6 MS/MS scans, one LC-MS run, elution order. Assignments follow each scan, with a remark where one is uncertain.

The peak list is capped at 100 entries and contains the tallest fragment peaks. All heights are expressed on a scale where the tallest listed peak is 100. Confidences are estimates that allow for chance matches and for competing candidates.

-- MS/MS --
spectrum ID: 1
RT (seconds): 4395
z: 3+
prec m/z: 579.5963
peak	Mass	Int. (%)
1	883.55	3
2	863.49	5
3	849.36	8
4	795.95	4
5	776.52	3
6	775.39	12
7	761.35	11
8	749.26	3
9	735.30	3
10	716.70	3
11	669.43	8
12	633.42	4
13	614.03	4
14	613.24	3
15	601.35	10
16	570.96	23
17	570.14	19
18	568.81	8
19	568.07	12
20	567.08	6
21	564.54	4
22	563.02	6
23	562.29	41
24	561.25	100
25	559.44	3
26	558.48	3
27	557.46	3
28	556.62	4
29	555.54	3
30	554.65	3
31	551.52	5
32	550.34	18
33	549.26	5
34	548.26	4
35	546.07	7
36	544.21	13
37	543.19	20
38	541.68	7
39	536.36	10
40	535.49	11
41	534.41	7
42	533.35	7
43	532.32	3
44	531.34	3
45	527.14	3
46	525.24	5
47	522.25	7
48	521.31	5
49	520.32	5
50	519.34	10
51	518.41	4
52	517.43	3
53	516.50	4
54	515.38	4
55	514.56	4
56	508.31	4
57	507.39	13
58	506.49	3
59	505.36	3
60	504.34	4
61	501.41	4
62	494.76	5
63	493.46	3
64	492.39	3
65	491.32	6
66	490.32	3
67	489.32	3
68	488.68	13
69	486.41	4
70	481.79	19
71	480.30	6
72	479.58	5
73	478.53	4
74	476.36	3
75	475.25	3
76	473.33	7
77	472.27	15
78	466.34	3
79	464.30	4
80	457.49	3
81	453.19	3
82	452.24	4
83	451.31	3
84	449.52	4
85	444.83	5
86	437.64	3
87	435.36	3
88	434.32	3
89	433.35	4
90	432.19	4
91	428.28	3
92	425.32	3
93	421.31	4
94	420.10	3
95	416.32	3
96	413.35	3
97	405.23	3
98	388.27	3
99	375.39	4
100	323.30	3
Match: unknown

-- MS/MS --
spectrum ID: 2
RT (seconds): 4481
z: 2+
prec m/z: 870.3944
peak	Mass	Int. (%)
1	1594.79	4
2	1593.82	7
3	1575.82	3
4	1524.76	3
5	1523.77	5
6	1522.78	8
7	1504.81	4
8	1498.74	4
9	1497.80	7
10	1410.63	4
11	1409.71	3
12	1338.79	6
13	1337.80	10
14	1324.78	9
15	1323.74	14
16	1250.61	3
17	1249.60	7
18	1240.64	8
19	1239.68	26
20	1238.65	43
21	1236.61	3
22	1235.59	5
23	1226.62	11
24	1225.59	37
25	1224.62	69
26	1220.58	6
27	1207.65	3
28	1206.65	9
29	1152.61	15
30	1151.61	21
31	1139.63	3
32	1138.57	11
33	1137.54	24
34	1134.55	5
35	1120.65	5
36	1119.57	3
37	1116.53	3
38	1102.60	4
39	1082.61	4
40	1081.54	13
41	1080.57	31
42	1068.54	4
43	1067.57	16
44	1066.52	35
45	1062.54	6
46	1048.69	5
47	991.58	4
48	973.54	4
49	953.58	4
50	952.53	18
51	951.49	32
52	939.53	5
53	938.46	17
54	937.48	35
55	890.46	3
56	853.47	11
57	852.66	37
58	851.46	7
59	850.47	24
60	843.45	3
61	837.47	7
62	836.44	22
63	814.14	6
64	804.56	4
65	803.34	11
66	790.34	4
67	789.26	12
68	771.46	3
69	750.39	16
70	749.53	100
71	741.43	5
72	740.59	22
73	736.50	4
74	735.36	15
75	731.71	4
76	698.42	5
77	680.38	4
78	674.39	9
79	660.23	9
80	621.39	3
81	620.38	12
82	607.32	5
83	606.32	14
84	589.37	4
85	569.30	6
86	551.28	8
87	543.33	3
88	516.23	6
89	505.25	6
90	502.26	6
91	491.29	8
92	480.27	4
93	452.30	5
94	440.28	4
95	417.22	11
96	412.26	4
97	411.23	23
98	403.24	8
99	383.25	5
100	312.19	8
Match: no confident match

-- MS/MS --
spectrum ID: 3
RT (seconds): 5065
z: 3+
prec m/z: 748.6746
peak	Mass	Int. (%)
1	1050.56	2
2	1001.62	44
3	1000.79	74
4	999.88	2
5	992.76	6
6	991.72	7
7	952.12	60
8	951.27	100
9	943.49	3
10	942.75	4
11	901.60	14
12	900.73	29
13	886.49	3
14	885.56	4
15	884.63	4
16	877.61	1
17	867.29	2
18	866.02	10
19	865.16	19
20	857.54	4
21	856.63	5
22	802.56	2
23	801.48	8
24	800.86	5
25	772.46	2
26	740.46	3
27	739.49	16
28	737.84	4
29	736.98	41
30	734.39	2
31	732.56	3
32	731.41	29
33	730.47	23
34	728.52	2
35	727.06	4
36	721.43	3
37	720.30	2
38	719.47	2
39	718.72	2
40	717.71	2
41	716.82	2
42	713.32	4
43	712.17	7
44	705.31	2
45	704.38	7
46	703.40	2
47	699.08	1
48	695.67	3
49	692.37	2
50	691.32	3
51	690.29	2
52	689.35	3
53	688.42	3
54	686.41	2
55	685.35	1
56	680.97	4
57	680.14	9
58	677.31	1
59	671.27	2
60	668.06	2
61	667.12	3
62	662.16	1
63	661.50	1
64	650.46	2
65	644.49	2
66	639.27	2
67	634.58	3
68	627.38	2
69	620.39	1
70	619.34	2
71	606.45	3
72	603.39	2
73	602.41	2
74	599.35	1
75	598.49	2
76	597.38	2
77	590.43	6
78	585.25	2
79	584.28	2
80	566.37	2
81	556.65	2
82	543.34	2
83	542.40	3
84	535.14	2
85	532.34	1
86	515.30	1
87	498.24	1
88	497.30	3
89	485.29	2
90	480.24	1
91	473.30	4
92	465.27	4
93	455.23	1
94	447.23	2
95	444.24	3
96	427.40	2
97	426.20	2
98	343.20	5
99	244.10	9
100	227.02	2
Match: DQVTAQEIFQDN[+0.9840]HEDGPTAK (prob. 80%); or DQVTAQEIFQ[+0.9840]DNHEDGPTAK (prob. 15%)
What each peak is for the first candidate:
mz,ion
951.27,y17²⁺
1000.79,y18²⁺
736.98,y13²⁺
900.73,y16²⁺
865.16,y15²⁺
244.10,b2
680.14,y12²⁺
801.48,y14²⁺
343.20,b3
473.30,y5
444.24,b4
227.02,b2-NH3
426.20,b4-H2O

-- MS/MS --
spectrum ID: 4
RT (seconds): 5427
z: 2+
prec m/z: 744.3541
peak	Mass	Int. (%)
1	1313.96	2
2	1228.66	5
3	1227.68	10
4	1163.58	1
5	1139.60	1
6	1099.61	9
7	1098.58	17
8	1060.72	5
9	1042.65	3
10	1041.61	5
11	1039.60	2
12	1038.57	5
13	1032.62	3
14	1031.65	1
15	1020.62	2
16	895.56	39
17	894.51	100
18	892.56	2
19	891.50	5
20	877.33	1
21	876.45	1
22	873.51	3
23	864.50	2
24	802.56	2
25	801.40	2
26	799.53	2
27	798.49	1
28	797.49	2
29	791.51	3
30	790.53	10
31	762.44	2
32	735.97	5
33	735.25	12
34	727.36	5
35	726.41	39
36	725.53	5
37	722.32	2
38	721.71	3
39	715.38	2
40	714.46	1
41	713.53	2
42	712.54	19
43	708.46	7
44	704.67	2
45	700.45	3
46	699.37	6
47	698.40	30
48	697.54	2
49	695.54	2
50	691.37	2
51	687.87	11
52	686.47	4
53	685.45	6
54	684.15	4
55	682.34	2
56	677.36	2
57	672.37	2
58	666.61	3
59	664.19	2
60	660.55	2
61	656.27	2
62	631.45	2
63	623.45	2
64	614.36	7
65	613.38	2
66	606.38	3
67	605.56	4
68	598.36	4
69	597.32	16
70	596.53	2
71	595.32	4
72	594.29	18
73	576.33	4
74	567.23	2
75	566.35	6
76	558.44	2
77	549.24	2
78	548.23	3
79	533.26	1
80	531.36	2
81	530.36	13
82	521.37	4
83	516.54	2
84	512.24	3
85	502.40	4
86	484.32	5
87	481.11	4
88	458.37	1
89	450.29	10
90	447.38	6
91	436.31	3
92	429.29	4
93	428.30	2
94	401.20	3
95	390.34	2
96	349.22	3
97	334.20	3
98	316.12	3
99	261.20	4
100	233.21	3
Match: IFEGM[+15.9949]PVTFTC[+71.0371]R (prob. 90%)
Modified residues: oxidation on M5 and propionamide on C11
Calculated monoisotopic mass: 1486.6949 Da
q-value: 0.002
What each peak is:
mz,ion
894.51,y7
895.56,y7+i
698.40,y5
594.29,b5
1098.58,y9
597.32,y4
735.25,prec-H2O²⁺
687.87,y11²⁺
1227.68,y10
450.29,y3
790.53,b7
1099.61,y9+i
614.36,y10²⁺
699.37,y5+i
566.35,a5
447.38,b4
1041.61,y8
891.50,b8
1228.66,y10+i
1038.57,b9
576.33,b5-H2O
595.32,b5+i
429.29,b4-H2O
521.37,y8²⁺
598.36,y4+i
261.20,b2
873.51,b8-H2O
1042.65,y8+i
349.22,y2
791.51,b7+i
233.21,a2
1020.62,b9-H2O
1039.60,b9+i
892.56,b8+i
797.49,y6
691.37,b6
1139.60,b10

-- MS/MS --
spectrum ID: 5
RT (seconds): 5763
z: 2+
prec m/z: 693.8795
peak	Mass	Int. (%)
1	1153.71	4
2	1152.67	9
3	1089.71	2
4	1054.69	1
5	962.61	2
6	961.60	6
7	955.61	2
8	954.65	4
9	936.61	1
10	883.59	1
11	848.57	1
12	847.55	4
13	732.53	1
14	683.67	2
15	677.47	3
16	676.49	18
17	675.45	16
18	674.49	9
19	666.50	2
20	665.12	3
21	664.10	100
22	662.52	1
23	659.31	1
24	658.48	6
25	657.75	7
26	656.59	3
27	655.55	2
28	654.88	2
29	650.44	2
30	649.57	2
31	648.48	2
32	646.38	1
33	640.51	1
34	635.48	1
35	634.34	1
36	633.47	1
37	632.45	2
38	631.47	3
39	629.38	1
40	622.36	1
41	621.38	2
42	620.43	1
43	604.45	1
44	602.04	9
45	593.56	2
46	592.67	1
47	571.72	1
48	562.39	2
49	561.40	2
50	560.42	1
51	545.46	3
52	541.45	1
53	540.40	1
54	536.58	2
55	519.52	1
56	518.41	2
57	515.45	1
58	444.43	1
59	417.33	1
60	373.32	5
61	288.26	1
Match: ALLQNN[+0.9840]TLTELR (prob. 80%); or ALLQN[+0.9840]NTLTELR (prob. 5%)
What each peak is for the first candidate:
mz,ion
602.04,y10²⁺
961.60,y8
658.48,y11²⁺
847.55,y7
545.46,y9²⁺
631.47,y5
1089.71,y9
518.41,y4
962.61,y8+i
649.57,y11-H2O²⁺
848.57,y7+i

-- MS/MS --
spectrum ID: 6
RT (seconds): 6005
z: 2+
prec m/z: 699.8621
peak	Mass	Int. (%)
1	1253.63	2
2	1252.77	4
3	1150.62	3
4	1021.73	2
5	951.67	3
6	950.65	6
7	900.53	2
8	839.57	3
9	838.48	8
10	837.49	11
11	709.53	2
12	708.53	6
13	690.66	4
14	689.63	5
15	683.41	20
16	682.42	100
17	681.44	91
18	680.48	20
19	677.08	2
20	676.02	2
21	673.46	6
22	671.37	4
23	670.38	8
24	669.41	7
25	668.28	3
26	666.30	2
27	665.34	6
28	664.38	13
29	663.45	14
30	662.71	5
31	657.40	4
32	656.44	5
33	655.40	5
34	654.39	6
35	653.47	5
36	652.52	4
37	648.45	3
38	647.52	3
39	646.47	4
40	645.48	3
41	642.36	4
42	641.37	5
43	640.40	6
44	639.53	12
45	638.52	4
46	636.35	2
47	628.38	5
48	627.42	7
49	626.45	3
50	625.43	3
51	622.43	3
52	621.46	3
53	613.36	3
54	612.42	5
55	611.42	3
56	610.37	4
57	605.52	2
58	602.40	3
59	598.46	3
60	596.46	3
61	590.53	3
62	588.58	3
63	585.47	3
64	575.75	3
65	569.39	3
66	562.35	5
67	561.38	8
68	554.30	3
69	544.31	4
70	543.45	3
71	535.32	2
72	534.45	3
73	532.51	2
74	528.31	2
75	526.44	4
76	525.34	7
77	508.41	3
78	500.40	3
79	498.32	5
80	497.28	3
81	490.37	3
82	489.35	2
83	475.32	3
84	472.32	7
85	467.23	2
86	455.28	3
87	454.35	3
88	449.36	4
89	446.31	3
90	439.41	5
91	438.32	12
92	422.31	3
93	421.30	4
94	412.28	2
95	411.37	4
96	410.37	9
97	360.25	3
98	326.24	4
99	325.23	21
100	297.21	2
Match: FTEALEFN[+0.9840]TVVK (prob. 90%)
Modified residues: deamidation on N8
Calculated monoisotopic mass: 1397.7078 Da
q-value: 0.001
What each peak is:
mz,ion
663.45,a6
837.49,y7
410.37,y7-H2O²⁺
561.38,y5
673.46,b6-H2O
708.53,y6
950.65,y8
449.36,b4
1252.77,b11
421.30,a4
446.31,y4
951.67,y8+i
1150.62,y10
534.45,a5
360.25,b3-H2O
1253.63,b11+i
1021.73,y9
709.53,y6+i

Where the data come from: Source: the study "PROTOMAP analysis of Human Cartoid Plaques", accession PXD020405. Derived from Homo sapiens. Sample conditions: material: carotid atherosclerotic plaque tissue; clinical group: carotid atherosclerosis; method: SDS-PAGE in-gel tryptic digest, label-free LC-MS/MS; fraction: gel band 6. Proteins were digested with trypsin. Ions fragmented via CID. Low-resolution MS/MS; allow 0.5 m/z on fragment masses.